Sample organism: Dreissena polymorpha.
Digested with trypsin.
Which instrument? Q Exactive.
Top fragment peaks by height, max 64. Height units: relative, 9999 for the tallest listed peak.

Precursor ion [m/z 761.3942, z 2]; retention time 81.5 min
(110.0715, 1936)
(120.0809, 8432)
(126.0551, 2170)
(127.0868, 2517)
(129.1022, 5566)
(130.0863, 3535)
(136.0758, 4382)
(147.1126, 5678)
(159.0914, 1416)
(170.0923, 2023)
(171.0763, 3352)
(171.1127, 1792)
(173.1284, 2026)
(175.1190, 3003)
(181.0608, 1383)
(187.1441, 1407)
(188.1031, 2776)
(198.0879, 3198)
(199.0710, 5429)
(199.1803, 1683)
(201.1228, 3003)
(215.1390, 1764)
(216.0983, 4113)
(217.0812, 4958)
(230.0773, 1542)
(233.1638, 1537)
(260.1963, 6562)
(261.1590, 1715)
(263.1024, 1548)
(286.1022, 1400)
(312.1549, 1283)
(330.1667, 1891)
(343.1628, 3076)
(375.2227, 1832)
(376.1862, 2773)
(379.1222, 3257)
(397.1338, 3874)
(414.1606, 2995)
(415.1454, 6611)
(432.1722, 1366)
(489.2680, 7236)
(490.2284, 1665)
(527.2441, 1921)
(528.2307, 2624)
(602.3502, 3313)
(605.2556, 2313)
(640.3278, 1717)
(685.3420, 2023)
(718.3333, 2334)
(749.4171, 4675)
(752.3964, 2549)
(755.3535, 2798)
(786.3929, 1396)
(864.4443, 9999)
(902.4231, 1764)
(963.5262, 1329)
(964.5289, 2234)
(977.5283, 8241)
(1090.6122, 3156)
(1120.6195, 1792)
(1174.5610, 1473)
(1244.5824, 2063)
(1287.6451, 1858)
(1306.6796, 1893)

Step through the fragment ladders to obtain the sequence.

The precursor's neutral mass is 1520.774 Da, given m/z 761.3942 and charge 2+.

We read the y series from the C-terminus, starting from water plus a proton (19.018):
y1 147.1126: +128.0948 = K
y2 260.1963: +113.0837 = L/I
y3 375.2227: +115.0264 = D
y4 489.2680: +114.0453 = N
y5 602.3502: +113.0822 = L/I
y6 749.4171: +147.0669 = F
y7 864.4443: +115.0272 = D
y8 977.5283: +113.0840 = L/I
y9 1090.6122: +113.0839 = L/I
y11 1306.6796: +216.0674 = a gap consistent with D + T, or E + S
Last y ion to MH+: 215.10 = a gap consistent with N + T, or Q + S

b series (read from the N-terminus; start 1.007, a proton):
b2 216.0983: +215.0910 = a gap consistent with N + T, or Q + S
b4 432.1722: +216.0739 = a gap consistent with D + T, or E + S

Partial sequence: (215.0910 Da)(216.0739 Da)LLDFLNDLK. Mass does not tell L from I, so L stands for either.

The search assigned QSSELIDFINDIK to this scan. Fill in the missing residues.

QS accounts for the 215.0910 gap (calc. 215.091).
SE accounts for the 216.0739 gap (calc. 216.075).
Total: 1520.772 Da calculated, 1520.774 Da from the precursor.

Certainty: 99%
Assignments: 864.4443 -> y7, 120.0809 -> imm. F, 977.5283 -> y8, 489.2680 -> y4, 415.1454 -> b4-NH3, 260.1963 -> y2, 147.1126 -> y1, 129.1022 -> y1-H2O, 199.0710 -> b2-NH3, 217.0812 -> internal-SE, 749.4171 -> y6, 216.0983 -> b2, 130.0863 -> y1-NH3, 602.3502 -> y5, 198.0879 -> b2-H2O, 1090.6122 -> y9, 343.1628 -> internal-IND, 414.1606 -> b4-H2O, 755.3535 -> b7-H2O, 188.1031 -> a2, 376.1862 -> internal-IDF, 528.2307 -> b5-NH3, 1244.5824 -> b11-H2O, 527.2441 -> b5-H2O, 1306.6796 -> y11, 330.1667 -> internal-SEL, 375.2227 -> y3, 902.4231 -> b8-H2O, 640.3278 -> b6-H2O, 261.1590 -> internal-FI, 490.2284 -> internal-DFIN, 263.1024 -> internal-DF, 230.0773 -> internal-ND, 233.1638 -> internal-FI-CO, 286.1022 -> b3-NH3, 432.1722 -> b4, 312.1549 -> internal-SEL-H2O